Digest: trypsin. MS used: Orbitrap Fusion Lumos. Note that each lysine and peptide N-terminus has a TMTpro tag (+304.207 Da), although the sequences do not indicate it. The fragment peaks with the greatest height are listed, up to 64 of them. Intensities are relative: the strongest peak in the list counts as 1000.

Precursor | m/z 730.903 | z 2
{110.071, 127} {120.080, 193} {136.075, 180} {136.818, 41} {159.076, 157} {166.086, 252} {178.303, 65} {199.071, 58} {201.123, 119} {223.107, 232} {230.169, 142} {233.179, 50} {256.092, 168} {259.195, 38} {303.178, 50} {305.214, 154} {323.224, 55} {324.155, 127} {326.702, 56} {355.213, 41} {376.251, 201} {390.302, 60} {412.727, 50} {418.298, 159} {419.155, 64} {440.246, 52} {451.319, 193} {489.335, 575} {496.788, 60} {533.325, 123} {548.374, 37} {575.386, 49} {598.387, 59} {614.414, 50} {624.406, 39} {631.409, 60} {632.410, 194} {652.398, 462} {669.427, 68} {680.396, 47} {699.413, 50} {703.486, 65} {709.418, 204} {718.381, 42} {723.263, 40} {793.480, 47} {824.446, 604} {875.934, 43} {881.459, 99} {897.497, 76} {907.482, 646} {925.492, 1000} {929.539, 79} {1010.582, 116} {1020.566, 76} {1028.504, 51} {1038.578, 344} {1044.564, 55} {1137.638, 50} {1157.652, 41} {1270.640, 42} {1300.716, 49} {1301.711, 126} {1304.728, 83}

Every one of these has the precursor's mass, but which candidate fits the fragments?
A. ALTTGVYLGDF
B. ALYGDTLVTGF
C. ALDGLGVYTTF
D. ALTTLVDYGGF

B, which is ALYGDTLVTGF.

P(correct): 0.99
Marked peaks: [(120.080, "immonium F"), (136.075, "immonium Y"), (159.076, "int. TG"), (166.086, "y1"), (201.123, "int. VT"), (223.107, "y2"), (305.214, "cleaved tag"), (324.155, "y3"), (376.251, "b1"), (489.335, "b2"), (624.406, "a3"), (652.398, "b3"), (709.418, "b4"), (824.446, "b5"), (897.497, "a6"), (907.482, "b6-H2O"), (925.492, "b6"), (1010.582, "a7"), (1020.566, "b7-H2O"), (1038.578, "b7"), (1137.638, "b8")]